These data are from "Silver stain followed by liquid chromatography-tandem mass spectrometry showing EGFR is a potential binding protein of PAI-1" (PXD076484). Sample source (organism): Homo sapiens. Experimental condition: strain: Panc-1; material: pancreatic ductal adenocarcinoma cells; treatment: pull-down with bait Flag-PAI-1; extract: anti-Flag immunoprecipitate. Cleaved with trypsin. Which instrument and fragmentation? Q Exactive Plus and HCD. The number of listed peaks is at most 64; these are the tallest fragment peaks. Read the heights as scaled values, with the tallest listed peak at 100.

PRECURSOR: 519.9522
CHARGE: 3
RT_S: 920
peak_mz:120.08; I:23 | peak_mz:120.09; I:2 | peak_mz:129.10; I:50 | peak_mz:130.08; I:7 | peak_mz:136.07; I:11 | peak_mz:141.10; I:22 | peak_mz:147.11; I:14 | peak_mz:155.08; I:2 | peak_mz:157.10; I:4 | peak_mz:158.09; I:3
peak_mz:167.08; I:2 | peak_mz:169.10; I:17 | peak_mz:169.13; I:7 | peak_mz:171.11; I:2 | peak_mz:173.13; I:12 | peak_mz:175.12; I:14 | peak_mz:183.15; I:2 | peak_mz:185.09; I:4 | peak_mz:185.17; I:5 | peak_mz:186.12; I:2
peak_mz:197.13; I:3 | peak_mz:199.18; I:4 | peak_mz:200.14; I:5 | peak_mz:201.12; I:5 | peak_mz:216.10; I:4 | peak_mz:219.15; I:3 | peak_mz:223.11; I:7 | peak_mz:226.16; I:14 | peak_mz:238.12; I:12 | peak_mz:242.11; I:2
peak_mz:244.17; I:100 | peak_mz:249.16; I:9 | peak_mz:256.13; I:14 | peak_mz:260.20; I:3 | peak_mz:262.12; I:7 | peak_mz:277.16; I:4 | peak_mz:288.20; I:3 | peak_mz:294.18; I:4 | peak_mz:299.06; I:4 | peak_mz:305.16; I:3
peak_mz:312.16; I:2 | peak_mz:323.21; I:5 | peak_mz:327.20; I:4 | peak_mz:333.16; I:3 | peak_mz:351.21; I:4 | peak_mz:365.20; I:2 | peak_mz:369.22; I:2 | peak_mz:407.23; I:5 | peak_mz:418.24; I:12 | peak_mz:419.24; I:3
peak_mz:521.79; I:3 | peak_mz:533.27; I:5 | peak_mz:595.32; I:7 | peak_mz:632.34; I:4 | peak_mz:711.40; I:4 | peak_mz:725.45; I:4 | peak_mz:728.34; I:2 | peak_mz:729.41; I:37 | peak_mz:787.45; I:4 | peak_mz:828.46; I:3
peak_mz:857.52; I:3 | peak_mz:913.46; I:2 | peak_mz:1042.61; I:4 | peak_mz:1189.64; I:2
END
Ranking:
1. (+26)-AASIFGGAKPVDTAAR: very likely
Precursor mass error: +2.4 ppm
Bonds covered: 9 of 15
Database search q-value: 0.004
Precursor neutral mass: 1556.835 Da
Peak labels: Imm-F = 120.08, a2 = 141.10, y1-NH3 = 158.09, b2 = 169.10, y1 = 175.12, b3-H2O = 238.12, b3 = 256.13, int(FGG) = 262.12, int(PVD) = 312.16, int(FGGA) = 333.16, b4-H2O = 351.21, y7²⁺ = 365.20, b4 = 369.22, y4 = 418.24, y11²⁺ = 521.79, y5 = 533.27, y12²⁺ = 595.32, y6 = 632.34, y12 = 1189.64